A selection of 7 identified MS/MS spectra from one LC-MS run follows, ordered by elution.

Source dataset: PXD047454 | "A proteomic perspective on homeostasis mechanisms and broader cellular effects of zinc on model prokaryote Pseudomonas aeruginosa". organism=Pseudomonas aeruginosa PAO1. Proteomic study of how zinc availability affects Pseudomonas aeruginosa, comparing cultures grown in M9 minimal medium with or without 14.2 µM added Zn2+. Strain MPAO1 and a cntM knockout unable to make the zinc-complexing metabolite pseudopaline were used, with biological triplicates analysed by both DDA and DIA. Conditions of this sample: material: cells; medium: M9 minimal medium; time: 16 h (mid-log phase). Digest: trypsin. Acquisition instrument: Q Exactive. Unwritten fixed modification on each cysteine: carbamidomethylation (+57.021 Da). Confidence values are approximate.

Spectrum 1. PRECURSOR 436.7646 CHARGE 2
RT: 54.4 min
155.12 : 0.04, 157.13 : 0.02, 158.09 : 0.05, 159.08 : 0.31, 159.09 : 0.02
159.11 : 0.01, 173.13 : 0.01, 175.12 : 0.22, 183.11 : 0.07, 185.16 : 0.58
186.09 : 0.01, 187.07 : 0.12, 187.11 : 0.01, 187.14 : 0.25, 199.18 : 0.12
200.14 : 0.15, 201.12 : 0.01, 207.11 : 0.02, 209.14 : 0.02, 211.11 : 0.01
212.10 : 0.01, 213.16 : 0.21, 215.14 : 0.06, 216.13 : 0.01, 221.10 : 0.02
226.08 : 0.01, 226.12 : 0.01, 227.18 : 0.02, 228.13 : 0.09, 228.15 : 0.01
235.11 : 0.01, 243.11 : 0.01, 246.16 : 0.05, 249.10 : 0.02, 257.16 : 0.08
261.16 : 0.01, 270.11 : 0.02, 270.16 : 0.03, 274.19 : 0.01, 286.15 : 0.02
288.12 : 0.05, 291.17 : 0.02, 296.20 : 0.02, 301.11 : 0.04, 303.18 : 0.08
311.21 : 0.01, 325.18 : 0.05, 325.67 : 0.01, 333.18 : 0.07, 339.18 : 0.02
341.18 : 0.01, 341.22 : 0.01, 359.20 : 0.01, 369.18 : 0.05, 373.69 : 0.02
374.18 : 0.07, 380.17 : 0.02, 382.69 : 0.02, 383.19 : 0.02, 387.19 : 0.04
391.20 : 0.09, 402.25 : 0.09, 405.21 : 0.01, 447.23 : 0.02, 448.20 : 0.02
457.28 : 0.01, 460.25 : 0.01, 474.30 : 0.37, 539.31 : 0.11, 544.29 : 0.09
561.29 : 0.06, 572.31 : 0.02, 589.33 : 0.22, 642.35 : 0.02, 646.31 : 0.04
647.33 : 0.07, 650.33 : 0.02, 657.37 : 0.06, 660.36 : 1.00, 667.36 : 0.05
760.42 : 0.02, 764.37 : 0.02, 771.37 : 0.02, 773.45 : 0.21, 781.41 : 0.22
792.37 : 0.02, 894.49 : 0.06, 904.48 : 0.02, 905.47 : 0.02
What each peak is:
175.12 y1 +R
274.19 y2 +V
474.30 y4 +TV
589.33 y5 +D
660.36 y6 +A
773.45 y7 +L
213.16 b2 +VL
158.09 y1-NH3
257.16 y2-NH3
457.28 y4-NH3
642.35 y6-H2O
185.16 a2
173.13 internal TV-CO
183.11 internal TV-H2O
201.12 internal TV
270.11 internal ADT-H2O
288.12 internal ADT
387.19 internal ADTV
Proposed peptide: VLADTVVR - almost certain
Mass error: +2.2 ppm
Bonds covered: 6 of 7
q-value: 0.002
Protein: ATP synthase epsilon chain (atpC, Q9HT21)
Further peaks fit a co-eluting peptide: DANLINQHVQR/3 at m/z 436.56, with b2 187.07, b3 301.11, y2 303.18, y3 402.25, y4 539.31, y5 667.36, y6 781.41, y7 894.49

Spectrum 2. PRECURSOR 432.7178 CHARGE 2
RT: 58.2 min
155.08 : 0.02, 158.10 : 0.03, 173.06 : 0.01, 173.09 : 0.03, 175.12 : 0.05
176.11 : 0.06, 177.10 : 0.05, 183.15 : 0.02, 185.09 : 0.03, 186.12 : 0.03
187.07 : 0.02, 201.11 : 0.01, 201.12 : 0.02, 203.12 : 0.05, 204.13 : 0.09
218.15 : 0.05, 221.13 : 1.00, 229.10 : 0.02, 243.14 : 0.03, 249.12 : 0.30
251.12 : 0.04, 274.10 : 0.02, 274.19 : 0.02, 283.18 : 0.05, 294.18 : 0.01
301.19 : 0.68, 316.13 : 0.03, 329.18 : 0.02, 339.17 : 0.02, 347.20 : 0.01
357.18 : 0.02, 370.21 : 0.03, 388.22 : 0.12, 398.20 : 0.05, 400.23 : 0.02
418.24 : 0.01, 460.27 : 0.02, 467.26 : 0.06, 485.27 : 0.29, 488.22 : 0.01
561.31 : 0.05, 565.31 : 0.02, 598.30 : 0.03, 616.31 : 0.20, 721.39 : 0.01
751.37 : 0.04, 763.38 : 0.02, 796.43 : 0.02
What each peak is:
204.13 y2 +GK
301.19 y3 +P
388.22 y4 +S
485.27 y5 +P
243.14 y5^2
616.31 y6 +M
763.38 y7 +F
249.12 b2 +TF
186.12 y2-H2O
283.18 y3-H2O
370.21 y4-H2O
467.26 y5-H2O
598.30 y6-H2O
221.13 a2
155.08 internal PG
185.09 internal PS
201.11 internal MP-CO
229.10 internal MP
316.13 internal MPS
339.17 internal PSPG
Proposed peptide: TFMPSPGK - almost certain
Mass error: -0.1 ppm
Bonds covered: 6 of 7
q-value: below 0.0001
Protein: Biotin carboxylase (accC, P37798)

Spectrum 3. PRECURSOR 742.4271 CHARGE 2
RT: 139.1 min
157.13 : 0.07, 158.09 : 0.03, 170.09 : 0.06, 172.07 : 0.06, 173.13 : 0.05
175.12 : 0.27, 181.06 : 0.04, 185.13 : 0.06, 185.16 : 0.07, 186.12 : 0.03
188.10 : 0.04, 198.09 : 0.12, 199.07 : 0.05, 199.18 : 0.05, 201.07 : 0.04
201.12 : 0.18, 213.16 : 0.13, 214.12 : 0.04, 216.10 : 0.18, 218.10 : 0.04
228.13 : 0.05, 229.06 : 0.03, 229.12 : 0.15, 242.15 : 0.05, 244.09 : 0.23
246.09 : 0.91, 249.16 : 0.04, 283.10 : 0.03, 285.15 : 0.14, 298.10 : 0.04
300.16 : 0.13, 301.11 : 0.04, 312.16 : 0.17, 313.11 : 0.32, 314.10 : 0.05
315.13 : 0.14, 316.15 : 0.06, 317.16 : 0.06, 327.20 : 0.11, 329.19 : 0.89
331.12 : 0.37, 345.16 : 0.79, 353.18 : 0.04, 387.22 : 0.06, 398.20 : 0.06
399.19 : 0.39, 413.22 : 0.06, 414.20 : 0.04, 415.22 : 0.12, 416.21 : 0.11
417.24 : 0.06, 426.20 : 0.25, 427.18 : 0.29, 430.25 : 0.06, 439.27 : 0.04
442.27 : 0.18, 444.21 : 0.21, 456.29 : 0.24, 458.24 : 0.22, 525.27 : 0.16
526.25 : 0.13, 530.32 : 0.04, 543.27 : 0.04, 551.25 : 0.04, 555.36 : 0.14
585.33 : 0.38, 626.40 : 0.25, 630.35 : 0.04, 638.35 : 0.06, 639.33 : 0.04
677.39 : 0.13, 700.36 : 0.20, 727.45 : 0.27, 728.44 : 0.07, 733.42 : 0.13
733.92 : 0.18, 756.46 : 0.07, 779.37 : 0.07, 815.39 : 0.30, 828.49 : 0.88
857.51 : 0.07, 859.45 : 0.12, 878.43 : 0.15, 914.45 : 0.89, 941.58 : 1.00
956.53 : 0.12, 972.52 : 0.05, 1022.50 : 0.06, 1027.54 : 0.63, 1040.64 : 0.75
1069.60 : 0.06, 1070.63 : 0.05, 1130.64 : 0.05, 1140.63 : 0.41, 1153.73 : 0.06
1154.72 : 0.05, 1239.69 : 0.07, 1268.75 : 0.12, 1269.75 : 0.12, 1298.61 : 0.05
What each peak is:
175.12 y1 +R
329.19 y3 +PG
442.27 y4 +I
555.36 y5 +L
626.40 y6 +A
727.45 y7 +T
828.49 y8 +T
941.58 y9 +I
1040.64 y10 +V
1153.73 y11 +I
1268.75 y12 +D
216.10 b2 +QS
331.12 b3 +D
444.21 b4 +I
543.27 b5 +V
158.09 y1-NH3
312.16 y3-NH3
198.09 b2-H2O
199.07 b2-NH3
313.11 b3-H2O
314.10 b3-NH3
426.20 b4-H2O
427.18 b4-NH3
525.27 b5-H2O
526.25 b5-NH3
638.35 b6-H2O
639.33 b6-NH3
188.10 a2
416.21 a4
733.42 precursor-H2O^2
733.92 precursor-NH3^2
157.13 internal AL-CO
185.13 internal AL
185.16 internal IV-CO
201.12 internal DI-CO
213.16 internal IV
229.12 internal DI
316.15 internal SDI
387.22 internal ITTA
1269.75 y12+i
Proposed peptide: QSDIVITTALIPGR - almost certain
Mass error: -0.6 ppm
Bonds covered: 11 of 13
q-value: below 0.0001
Protein: NAD(P) transhydrogenase subunit alpha part 1 (pntAA, Q14T74)

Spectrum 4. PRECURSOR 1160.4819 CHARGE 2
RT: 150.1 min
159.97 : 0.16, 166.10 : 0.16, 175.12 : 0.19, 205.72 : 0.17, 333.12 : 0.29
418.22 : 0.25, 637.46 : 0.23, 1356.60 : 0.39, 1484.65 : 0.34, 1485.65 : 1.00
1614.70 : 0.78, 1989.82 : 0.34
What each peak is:
175.12 y1 +R
418.22 y3 +GW
1356.60 y11
1484.65 y13 +GA
333.12 b3 +NAM[Oxidation]
Proposed peptide: NAM[Oxidation]SSAEEGACSFTESLNGWR - highly likely
Mass error: -1.7 ppm
Bonds covered: 5 of 20
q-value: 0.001
Protein: Phosphogluconate dehydratase (edd, P31961)

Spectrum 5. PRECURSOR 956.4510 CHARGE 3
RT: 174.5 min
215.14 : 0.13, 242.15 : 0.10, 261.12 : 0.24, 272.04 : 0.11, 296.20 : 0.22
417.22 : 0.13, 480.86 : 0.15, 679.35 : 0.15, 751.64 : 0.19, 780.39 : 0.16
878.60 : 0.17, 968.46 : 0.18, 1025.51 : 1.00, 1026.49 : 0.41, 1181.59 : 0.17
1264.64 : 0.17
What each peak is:
417.22 y3 +NQR
679.35 y5 +YV
780.39 y6 +T
968.46 y8 +ST
1025.51 y9 +G
1181.59 y11 +GV
261.12 internal PY
Proposed peptide: ISDPYYFQDLDTDLGVGSTTYVNQR - highly likely
Mass error: +0.5 ppm
Bonds covered: 6 of 24
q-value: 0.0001
Protein: LPS-assembly protein LptD (lptD, Q9I5U2)

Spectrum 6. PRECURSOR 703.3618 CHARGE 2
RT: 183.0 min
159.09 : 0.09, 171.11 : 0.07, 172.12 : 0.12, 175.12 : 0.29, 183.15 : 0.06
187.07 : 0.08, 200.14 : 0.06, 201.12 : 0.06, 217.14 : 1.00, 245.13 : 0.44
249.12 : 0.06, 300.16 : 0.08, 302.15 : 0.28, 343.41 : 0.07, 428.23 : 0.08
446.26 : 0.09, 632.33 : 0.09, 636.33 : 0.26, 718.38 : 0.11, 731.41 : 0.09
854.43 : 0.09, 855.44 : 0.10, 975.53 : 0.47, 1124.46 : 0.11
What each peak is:
446.26 y4
632.33 y5 +W
731.41 y6 +V
975.53 y8 +PF
245.13 b2 +ML
302.15 b3 +G
217.14 a2
171.11 internal LG
187.07 internal GE
300.16 internal LGE
159.09 imm. W
Proposed peptide: MLGEPFVWDALK - almost certain
Mass error: -1.5 ppm
Bonds covered: 6 of 11
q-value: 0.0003
Protein: endopeptidase La (PA4576, Q9HVK8)

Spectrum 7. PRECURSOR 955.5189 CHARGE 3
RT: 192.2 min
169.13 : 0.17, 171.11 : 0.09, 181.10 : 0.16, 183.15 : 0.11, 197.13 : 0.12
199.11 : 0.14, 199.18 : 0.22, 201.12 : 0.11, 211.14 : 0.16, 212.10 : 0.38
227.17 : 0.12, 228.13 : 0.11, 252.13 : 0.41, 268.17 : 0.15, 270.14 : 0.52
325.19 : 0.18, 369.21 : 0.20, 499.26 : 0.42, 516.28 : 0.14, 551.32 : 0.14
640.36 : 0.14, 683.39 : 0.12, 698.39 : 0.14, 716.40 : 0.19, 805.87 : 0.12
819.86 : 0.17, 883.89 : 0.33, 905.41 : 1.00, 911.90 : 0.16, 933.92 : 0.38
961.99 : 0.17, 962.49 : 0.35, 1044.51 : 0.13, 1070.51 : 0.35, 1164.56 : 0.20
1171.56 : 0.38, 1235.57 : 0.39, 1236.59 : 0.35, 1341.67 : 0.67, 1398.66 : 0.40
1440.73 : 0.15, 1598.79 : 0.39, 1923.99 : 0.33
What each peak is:
499.26 y5
683.39 y7 +AL
1070.51 y10 +EEE
1171.56 y11 +T
1341.67 y13 +GL
1440.73 y14 +V
1598.79 y16 +GT
961.99 y19^2 +PNI
227.17 b2 +LI
199.18 a2
252.13 internal PTA-H2O
270.14 internal PTA
325.19 internal LPN
369.21 internal PTAV
516.28 internal PTAVF
962.49 y19^2+i
Proposed peptide: LIPTAVFSLPNIGTVGLTEEEALSAGHK - highly likely
Mass error: +0.6 ppm
Bonds covered: 9 of 27
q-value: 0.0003
Protein: Glutathione reductase (gor, P23189)